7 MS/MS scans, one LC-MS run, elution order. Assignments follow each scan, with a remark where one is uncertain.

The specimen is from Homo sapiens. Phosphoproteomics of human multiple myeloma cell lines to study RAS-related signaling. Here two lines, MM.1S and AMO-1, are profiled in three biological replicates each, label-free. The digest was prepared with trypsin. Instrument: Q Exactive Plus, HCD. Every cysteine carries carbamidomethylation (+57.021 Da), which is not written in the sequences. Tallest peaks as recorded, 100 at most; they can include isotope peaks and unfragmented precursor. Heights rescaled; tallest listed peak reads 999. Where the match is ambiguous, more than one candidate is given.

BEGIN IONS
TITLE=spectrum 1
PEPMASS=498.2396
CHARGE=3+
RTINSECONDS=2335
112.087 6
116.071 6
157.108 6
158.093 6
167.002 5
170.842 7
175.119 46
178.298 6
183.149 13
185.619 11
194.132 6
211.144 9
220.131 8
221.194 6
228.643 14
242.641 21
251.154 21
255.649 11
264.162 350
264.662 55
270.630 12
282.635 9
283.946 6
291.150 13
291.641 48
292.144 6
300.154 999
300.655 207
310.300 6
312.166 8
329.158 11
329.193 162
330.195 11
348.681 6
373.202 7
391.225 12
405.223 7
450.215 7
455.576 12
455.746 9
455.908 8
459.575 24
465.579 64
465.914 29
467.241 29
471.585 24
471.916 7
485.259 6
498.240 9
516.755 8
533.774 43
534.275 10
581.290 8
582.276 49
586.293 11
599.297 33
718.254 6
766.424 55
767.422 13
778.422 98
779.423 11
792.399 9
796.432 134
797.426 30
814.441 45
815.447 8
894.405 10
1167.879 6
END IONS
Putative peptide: RRGNDPLTSS(ph)PGR
Posterior probability: 0.80
Alternatives: RRGNDPLTS(ph)SPGR (0.15); RRGNDPLT(ph)SSPGR (0.05)
The peaks do not settle the modification site.
Protein: DNA replication licensing factor MCM2 (MCM2, P49736)
Peaks accounted for, assuming the first:
300.154 b5 2+
300.655 b5 2+ isotope
329.193 y3
796.432 y8-H3PO4
465.579 p-H3PO4 3+
582.276 b5-NH3
291.641 b5-NH3 2+
175.119 y1
533.774 b10-H3PO4 2+
599.297 b5
465.914 p-H3PO4 3+ isotope
242.641 b4 2+
291.150 b5-H2O 2+
183.149 internal PL-CO
330.195 y3 isotope
586.293 y6-H3PO4
185.619 b3 2+
534.275 b10-H3PO4 2+ isotope
894.405 y8
455.746 b8 2+
498.240 p 3+
211.144 internal PL
312.166 y3-NH3
581.290 b5-H2O
405.223 b7 2+
157.108 b2 2+
292.144 b5-NH3 2+ isotope
158.093 y1-NH3
112.087 immonium R-NH3
348.681 b6 2+

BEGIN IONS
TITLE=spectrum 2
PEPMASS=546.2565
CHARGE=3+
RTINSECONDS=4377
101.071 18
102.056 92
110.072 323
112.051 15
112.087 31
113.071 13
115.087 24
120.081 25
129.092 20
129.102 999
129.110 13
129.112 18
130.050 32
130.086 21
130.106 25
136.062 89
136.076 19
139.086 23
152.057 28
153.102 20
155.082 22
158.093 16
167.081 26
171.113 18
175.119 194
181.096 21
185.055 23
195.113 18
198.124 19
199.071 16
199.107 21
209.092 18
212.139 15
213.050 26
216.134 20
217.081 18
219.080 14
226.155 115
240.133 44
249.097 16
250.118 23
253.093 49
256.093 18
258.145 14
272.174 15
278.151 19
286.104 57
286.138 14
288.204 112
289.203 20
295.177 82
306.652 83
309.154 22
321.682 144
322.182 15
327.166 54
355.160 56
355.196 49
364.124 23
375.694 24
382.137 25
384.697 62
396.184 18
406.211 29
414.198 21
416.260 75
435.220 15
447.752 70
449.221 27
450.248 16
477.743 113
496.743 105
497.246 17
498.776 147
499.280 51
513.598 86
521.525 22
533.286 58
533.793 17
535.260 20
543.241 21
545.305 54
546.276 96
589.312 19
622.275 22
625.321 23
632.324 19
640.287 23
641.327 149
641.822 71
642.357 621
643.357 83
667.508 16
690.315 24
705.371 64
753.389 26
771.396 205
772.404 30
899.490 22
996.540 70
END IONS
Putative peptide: (ac)-SKSES(ph)PKEPEQLR
Posterior probability: 0.90
Alternatives: (ac)-SKS(ph)ESPKEPEQLR (0.05)
The peaks do not settle the modification site.
Precursor error: -1.7 ppm
Intensity explained: 49%
Stretches of unproven order: S3-S5, P9-E10
Peaks accounted for, assuming the first:
642.357 y5
771.396 y6
175.119 y1
641.327 y11-H3PO4 2+
498.776 y8 2+
321.682 y5 2+
226.155 internal PK
288.204 y2
102.056 a1
513.598 p-H3PO4 3+
643.357 y5 isotope
416.260 y3
996.540 y8
705.371 y12-H3PO4 2+
384.697 b7-H3PO4 2+
533.286 y9-H3PO4 2+
355.160 internal PEQ
327.166 b3-H2O
499.280 y8 2+ isotope
355.196 internal PKE
240.133 b2-H2O
130.050 b1
112.087 immonium R-NH3
772.404 y6 isotope
449.221 b8-H3PO4 2+
753.389 y6-H2O
690.315 y11 2+
625.321 y5-NH3
640.287 b6-H3PO4
899.490 y7
543.241 b5-H3PO4
216.134 internal KS
198.124 internal KS-H2O
129.112 immonium R
217.081 internal SE
101.071 immonium Q
450.248 y7 2+
199.071 internal SE-H2O
158.093 y1-NH3
322.182 y5 2+ isotope
258.145 b2

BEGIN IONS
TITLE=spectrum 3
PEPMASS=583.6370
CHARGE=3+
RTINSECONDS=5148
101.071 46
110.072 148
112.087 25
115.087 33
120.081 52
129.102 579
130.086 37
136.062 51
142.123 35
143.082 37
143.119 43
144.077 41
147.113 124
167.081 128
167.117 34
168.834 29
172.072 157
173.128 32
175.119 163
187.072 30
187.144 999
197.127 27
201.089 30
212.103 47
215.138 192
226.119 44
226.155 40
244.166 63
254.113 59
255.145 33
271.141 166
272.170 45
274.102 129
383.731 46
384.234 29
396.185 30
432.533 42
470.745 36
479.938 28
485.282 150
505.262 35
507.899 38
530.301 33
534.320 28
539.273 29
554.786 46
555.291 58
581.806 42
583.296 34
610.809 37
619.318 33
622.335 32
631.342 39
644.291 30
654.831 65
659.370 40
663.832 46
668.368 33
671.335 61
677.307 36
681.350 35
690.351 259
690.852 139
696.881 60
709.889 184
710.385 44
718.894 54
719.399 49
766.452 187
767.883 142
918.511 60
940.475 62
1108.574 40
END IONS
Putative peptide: TLTGDVKTS(ph)PPRTAPK
Posterior probability: 0.80
Alternatives: TLTGDVKT(ph)SPPRTAPK (0.10)
The peaks do not settle the modification site.
Protein: AKT-interacting protein (AKTIP, Q9H8T0)
Peaks accounted for, assuming the first:
187.144 a2
129.102 y1-H2O
215.138 b2
766.452 y7
767.883 y14 2+
274.102 internal TGD
147.113 y1
244.166 y2
718.894 y14-H3PO4 2+
719.399 y14-H3PO4 2+ isotope
383.731 y7 2+
581.806 y10 2+
226.155 y2-H2O
631.342 y11 2+
130.086 y1-NH3
668.368 y13-H3PO4 2+
622.335 y11-H2O 2+
384.234 y7 2+ isotope
197.127 b2-H2O
112.087 immonium R-NH3

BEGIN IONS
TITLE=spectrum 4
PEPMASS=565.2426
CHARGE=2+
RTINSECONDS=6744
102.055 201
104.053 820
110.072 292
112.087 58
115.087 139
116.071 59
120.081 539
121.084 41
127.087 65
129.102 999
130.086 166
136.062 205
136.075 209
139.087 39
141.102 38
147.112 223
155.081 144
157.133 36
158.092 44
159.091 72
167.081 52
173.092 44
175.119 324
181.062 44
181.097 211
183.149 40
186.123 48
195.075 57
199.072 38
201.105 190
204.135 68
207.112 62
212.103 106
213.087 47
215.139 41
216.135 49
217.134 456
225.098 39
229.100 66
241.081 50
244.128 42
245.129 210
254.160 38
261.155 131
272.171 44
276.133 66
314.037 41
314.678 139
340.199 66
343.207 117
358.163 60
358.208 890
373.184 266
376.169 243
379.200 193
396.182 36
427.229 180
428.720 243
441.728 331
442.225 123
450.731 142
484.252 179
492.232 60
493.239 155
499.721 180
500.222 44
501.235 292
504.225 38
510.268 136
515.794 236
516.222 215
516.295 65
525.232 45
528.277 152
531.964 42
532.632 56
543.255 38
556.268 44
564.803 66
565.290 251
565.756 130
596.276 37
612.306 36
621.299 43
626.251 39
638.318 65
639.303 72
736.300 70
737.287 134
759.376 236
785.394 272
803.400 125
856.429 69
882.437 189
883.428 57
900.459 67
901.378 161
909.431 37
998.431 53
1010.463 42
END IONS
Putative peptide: MPFQTS(ph)PGGK
Posterior probability: 0.98
Precursor error: +2.8 ppm
Intensity explained: 44%
Protein: Methyl-CpG-binding protein 2 (MECP2, P51608)
Stretches of unproven order: T5-S6
Peaks accounted for:
129.102 y1-H2O
358.208 y4
104.053 immonium M
120.081 immonium F
373.184 internal PFQ
376.169 b3
147.112 y1
201.105 a2
427.229 y5-H3PO4
499.721 y9 2+
130.086 y1-NH3
901.378 y8
528.277 y6-H3PO4
450.731 y9-H3PO4 2+
737.287 y7-NH3
261.155 y3
803.400 y8-H3PO4
212.103 internal PGG
736.300 y7-H2O
204.135 y2
900.459 y9-H3PO4
340.199 y4-H2O
229.100 b2
998.431 y9
186.123 y2-H2O
500.222 y9 2+ isotope
244.128 y3-NH3
121.084 immonium F isotope
626.251 y6
504.225 b4

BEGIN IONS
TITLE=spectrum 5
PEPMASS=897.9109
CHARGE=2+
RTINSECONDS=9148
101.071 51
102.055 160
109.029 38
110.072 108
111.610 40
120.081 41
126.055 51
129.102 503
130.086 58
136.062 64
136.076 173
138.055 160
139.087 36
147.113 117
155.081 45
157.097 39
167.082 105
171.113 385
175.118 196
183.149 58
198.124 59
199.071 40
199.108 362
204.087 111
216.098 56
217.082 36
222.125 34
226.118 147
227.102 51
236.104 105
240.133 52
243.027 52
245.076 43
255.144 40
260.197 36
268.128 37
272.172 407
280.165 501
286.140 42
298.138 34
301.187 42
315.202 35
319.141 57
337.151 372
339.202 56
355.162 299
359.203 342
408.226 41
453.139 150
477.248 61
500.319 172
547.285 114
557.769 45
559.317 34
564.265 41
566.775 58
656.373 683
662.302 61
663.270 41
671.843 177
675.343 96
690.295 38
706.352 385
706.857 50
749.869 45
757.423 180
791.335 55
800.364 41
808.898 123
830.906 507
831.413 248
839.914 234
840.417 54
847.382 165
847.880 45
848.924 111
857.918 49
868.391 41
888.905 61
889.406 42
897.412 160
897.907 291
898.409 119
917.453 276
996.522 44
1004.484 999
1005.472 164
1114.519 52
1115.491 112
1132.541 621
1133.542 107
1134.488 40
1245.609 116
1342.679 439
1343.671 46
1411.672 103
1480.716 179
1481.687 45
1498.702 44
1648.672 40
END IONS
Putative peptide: TPSS(ph)PLQSCTPSLSPR
Posterior probability: 0.99
Precursor error: +3.0 ppm
Intensity explained: 53%
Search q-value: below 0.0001
Protein: Adrenocortical dysplasia protein homolog (ACD, Q96AP0)
Stretches of unproven order: P5-L6, S12-L13
Peaks accounted for:
1004.484 y9
656.373 y6
1132.541 y10
1342.679 y12
272.172 y2
706.352 y13-H3PO4 2+
171.113 a2
199.108 b2
359.203 y3
355.162 b4-H3PO4
897.907 p 2+
917.453 y8
175.118 y1
757.423 y7
671.843 y12 2+
847.382 y15 2+
453.139 b4
898.409 p 2+ isotope
848.924 p-H3PO4 2+
1133.542 y10 isotope
888.905 p-H2O 2+
566.775 y10 2+
216.098 internal QS
339.202 internal PLQ
791.335 b7
101.071 immonium Q
706.857 y13-H3PO4 2+ isotope
1343.671 y12 isotope
749.869 y14-H3PO4 2+
847.880 y15 2+ isotope
557.769 y10-H2O 2+
286.140 b3
889.406 p-H2O 2+ isotope
663.270 b6
255.144 y2-NH3
268.128 b3-H2O
559.317 y5

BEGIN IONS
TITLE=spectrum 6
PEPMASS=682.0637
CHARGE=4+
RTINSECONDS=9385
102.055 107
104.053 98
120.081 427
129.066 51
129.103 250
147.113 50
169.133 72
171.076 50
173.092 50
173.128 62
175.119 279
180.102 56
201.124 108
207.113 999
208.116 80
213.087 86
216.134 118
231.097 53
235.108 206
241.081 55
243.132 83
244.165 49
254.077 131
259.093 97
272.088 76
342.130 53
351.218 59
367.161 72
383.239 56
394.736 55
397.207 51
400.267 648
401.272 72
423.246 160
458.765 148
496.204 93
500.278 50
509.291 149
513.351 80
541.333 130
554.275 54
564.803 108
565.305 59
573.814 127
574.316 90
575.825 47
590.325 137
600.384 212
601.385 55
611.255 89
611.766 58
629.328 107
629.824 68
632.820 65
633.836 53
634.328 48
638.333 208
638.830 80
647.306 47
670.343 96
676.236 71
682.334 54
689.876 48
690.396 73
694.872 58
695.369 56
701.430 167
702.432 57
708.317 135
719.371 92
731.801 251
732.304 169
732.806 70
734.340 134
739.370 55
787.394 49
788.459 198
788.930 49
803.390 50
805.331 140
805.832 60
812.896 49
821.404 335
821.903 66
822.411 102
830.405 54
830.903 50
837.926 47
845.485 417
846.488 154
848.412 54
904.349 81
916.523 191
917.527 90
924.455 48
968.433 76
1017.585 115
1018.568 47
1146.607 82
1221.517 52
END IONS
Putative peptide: SFSKEELM(ox)SS(ph)DLEETAGSTSIPKR
Posterior probability: 0.50
Alternatives: SFSKEELM(ox)S(ph)SDLEETAGSTSIPKR (0.45)
The peaks do not settle the modification site.
Protein: Nucleolar protein 56 (NOP56, O00567)
Peaks accounted for, assuming the first:
207.113 a2
400.267 y3
120.081 immonium F
845.485 y8
821.404 b7
175.119 y1
600.384 y5
638.333 y12 2+
235.108 b2
788.459 y7
916.523 y9
701.430 y6
423.246 y8 2+
846.488 y8 isotope
509.291 y10 2+
458.765 y9 2+
708.317 b6
573.814 y11 2+
216.134 internal SK
564.803 y11-H2O 2+
201.124 internal SI
102.055 immonium E
629.328 y12-H2O 2+
822.411 b7 isotope
104.053 immonium M
259.093 internal EE
917.527 y9 isotope
574.316 y11 2+ isotope
213.087 internal ET-H2O
243.132 internal EL
1146.607 y11
513.351 y4
208.116 a2 isotope
638.830 y12 2+ isotope
968.433 b8
401.272 y3 isotope
629.824 y12-H2O 2+ isotope
173.128 internal SI-CO
351.218 y6 2+
565.305 y11-H2O 2+ isotope
694.872 y13 2+
702.432 y6 isotope
383.239 y3-NH3
695.369 y13 2+ isotope
601.385 y5 isotope
394.736 y7 2+
241.081 internal EE-H2O
830.405 y16-H3PO4 2+
231.097 internal ET
129.066 internal AG
173.092 internal TA
830.903 y16-H3PO4 2+ isotope
803.390 b7-H2O
500.278 y10-H2O 2+

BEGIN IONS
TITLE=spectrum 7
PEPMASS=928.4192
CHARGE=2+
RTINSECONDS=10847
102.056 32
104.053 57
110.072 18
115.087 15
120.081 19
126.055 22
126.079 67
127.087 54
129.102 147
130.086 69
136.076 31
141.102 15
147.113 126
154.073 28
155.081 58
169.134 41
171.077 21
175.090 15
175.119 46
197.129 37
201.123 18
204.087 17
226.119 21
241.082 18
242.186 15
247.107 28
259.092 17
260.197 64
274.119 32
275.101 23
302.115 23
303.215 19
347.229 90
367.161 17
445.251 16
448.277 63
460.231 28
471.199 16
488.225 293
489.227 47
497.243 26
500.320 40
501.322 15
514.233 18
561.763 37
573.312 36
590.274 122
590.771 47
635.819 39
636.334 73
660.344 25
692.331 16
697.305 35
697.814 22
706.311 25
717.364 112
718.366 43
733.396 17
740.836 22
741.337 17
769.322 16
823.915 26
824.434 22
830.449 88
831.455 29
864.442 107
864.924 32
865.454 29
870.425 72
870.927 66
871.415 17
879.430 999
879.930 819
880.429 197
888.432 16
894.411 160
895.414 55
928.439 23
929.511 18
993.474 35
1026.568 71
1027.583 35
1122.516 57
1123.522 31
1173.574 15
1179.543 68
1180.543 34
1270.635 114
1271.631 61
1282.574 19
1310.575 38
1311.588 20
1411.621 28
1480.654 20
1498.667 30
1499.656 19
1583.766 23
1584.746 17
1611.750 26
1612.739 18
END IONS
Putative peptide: (ac)-S(ph)YGRPPPDVEGMTSLK
Posterior probability: 0.99
Precursor error: +0.8 ppm
Intensity explained: 71%
Protein: Serine/arginine-rich splicing factor 2 (SRSF2, Q01130)
Stretches of unproven order: Y2-R4, P6-D8, V9-E10, G11-M12
Peaks accounted for:
879.430 p-H3PO4 2+
879.930 p-H3PO4 2+ isotope
488.225 b4-H3PO4
880.429 p-H3PO4 2+ 2nd isotope
894.411 b8-H3PO4
129.102 y1-H2O
147.113 y1
590.274 b11-H3PO4 2+
1270.635 y12
864.442 y8
347.229 y3
636.334 y6
130.086 y1-NH3
1179.543 b11-H3PO4
260.197 y2
448.277 y4
1271.631 y12 isotope
1122.516 b10-H3PO4
104.053 immonium M
895.414 b8-H3PO4 isotope
590.771 b11-H3PO4 2+ isotope
489.227 b4-H3PO4 isotope
635.819 y12 2+
1310.575 b12-H3PO4
561.763 b10-H3PO4 2+
993.474 b9-H3PO4
1180.543 b11-H3PO4 isotope
102.056 immonium E
1123.522 b10-H3PO4 isotope
136.076 immonium Y
1498.667 b14-H3PO4
1411.621 b13-H3PO4
823.915 y15 2+
1611.750 b15-H3PO4
497.243 b9-H3PO4 2+
275.101 b2-H3PO4
1311.588 b12-H3PO4 isotope
201.123 internal SL
1173.574 y11
242.186 y2-H2O